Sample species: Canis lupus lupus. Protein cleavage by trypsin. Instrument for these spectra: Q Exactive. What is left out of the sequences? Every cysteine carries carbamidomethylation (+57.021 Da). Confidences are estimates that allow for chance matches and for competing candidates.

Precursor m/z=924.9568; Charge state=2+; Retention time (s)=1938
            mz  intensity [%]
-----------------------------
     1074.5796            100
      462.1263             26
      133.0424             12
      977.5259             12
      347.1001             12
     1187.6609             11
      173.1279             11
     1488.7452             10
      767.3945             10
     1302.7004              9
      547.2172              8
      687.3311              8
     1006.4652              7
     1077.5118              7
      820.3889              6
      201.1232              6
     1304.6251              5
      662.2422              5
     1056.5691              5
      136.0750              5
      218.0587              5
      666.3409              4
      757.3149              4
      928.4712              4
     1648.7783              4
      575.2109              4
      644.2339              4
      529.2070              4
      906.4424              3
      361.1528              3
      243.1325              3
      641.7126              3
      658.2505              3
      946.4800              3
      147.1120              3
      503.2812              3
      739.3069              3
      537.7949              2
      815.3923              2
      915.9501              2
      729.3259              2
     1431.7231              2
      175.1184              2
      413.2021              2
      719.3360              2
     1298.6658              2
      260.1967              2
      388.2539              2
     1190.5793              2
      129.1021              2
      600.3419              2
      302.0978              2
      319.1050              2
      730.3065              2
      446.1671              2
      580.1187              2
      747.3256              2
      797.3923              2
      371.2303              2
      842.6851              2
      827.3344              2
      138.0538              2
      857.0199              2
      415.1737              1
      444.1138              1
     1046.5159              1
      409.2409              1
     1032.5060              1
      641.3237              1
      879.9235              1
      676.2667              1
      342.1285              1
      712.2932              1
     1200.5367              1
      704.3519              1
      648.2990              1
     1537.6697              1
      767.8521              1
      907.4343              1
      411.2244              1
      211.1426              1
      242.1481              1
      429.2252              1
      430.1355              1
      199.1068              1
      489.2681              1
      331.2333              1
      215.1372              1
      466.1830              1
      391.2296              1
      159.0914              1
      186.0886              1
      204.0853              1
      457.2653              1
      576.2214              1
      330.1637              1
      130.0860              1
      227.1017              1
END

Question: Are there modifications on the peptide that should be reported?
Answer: No, none to report.

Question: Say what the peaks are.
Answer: 129.1021 = y1-H2O; 130.0860 = y1-NH3; 133.0424 = immonium C(cam); 136.0750 = immonium Y; 147.1120 = y1; 173.1279 = a2; 201.1232 = b2; 211.1426 = internal LP; 215.1372 = internal LT; 218.0587 = internal CG; 242.1481 = internal QL; 260.1967 = y2; 302.0978 = internal GED; 347.1001 = internal CGE; 361.1528 = b3; 371.2303 = y3-NH3; 388.2539 = y3; 409.2409 = internal PPLT; 446.1671 = internal VCGE; 462.1263 = internal CGED; 489.2681 = y8²⁺; 503.2812 = y4; 529.2070 = b5-H2O; 537.7949 = y9²⁺; 547.2172 = b5; 644.2339 = b6-H2O; 662.2422 = b6; 666.3409 = y5; 687.3311 = internal PPLTYD; 757.3149 = b7-H2O; 767.3945 = y6; 915.9501 = prec-H2O²⁺; 977.5259 = y8; 1056.5691 = y9-H2O; 1074.5796 = y9; 1187.6609 = y10; 1302.7004 = y11; 1431.7231 = y12; 1488.7452 = y13; 1648.7783 = y14

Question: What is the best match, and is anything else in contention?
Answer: TVCGEDLPPLTYDQLK
Posterior probability: 99%

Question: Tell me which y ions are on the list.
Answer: y1, y2, y3, y4, y5, y6, y8, y9, y10, y11, y12, y13 and y14.